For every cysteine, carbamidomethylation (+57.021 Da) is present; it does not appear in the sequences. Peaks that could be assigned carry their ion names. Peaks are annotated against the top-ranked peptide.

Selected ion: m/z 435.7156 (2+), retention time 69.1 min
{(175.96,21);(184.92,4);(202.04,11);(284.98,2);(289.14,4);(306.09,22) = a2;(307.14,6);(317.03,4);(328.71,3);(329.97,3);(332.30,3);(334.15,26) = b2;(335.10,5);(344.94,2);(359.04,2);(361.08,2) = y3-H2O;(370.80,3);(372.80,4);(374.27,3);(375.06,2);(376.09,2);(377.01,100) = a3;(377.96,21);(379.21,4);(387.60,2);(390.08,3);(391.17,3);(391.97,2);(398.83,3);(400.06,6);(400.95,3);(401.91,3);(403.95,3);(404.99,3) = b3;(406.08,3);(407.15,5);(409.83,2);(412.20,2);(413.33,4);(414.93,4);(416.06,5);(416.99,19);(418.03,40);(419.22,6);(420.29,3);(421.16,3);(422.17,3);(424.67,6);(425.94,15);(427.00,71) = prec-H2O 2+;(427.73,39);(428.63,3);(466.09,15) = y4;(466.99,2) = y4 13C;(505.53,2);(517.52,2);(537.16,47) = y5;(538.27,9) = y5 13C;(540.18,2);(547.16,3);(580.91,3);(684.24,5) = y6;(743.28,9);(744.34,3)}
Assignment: WFASFGR (0.85)
Modifications: none
Formula: C43H55N11O9
Monoisotopic mass: 869.4184 Da
Cleavages seen: 3 of 6
Order not fixed by the main ion series: S4-R7

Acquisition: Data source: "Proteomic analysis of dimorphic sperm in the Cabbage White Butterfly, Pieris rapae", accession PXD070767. The biological material was derived from Pieris rapae rapae. Experimental condition: health: wild-caught adult male. Protease: trypsin. Mass spectrometer: Orbitrap Fusion Lumos. Fragmentation method: CID. Fragment m/z values are accurate only to about 0.5.